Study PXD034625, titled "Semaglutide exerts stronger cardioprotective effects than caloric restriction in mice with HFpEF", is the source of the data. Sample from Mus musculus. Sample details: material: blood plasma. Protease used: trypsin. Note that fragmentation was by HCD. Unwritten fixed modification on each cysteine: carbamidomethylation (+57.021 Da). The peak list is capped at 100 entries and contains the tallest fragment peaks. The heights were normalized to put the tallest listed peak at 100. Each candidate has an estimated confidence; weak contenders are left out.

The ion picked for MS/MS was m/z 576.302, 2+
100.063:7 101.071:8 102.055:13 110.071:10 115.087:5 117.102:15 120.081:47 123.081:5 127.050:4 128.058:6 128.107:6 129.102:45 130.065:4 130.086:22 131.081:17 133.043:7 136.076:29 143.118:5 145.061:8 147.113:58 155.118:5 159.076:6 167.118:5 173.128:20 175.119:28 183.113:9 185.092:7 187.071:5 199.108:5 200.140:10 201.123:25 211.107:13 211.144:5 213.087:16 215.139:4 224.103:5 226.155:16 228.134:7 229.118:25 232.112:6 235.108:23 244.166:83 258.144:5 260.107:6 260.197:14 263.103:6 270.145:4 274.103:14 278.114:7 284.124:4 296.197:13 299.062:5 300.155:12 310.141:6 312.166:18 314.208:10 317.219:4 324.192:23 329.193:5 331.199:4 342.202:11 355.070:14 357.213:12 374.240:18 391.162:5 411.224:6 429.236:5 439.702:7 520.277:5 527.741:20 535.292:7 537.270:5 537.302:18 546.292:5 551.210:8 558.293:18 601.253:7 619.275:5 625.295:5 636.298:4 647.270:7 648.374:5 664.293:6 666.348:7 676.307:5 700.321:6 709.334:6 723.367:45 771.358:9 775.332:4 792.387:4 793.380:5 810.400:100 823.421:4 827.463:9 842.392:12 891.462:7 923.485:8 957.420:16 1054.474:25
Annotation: y1 +K (147.113), y2 +L (260.197), y3 +N (374.240), y4 +Y (537.302), y5 +E (666.348), y6 +G (723.367), y7 +S (810.400), y8 +I (923.485), b2 +(fo)-LS (229.118), b3 +I (342.202), b4 +S (429.236), y1-H2O (129.102), y1-NH3 (130.086), y3-NH3 (357.213), y4-NH3 (520.277), y7-H2O (792.387), y7-NH3 (793.380), b2-H2O (211.107), b3-H2O (324.192), b4-H2O (411.224), a2 (201.123), a3 (314.208), int. ISG (258.144), int. SGE (274.103), imm E (102.055), imm Y (136.076)
Likeliest peptide: (fo)-LSISGEYNLK - 80%; alternatively LS(fo)ISGEYNLK - 10%
The site of the modification is ambiguous.